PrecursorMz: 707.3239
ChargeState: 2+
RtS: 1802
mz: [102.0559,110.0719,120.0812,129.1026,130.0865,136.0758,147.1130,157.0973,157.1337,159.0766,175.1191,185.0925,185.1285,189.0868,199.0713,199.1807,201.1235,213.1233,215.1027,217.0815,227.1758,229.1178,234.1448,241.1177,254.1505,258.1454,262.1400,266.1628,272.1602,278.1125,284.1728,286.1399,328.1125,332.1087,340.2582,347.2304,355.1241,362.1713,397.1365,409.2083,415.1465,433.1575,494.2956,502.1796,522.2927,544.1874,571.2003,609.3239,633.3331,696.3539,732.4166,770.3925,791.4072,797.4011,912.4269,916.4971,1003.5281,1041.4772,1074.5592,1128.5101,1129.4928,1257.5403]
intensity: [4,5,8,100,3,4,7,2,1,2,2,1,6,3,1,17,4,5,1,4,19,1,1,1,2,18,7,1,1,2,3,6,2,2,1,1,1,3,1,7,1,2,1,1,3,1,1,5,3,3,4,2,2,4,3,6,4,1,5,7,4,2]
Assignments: immonium E (102.0559), immonium F (120.0812), a1 (129.1026), y1-NH3 (130.0865), y1 (147.1130), b1 (157.0973), TS internal (189.0868), ES-H2O internal (199.0713), SL internal (201.1235), ES internal (217.0815), a2 (258.1454), y2 (262.1400), b2 (286.1399), SED internal (332.1087), y3 (409.2083), SEDT internal (433.1575), y4 (522.2927), y5 (609.3239), y6 (696.3539), y7 (797.4011), y8 (912.4269), y9 (1041.4772), y10 (1128.5101), y11 (1257.5403)
Peptide call: (cam)-VESEDTSSLFDK
Reliability: 85%
Lower-ranked matches: none
Formula: C59H92N14O26
Mass error: +1.8 ppm
Matched intensity: 63%
Bond coverage: 11 of 11
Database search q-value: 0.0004
Species: Homo sapiens
Observed mass: 1412.633 Da

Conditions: This one is from Homo sapiens. Sample conditions: material: in vitro kinase reaction (recombinant GST-HIF1a); treatment: kinase: PLK1 K82R (kinase-dead control). Digestion: trypsin. Fragmentation by HCD; spectra measured on Q Exactive.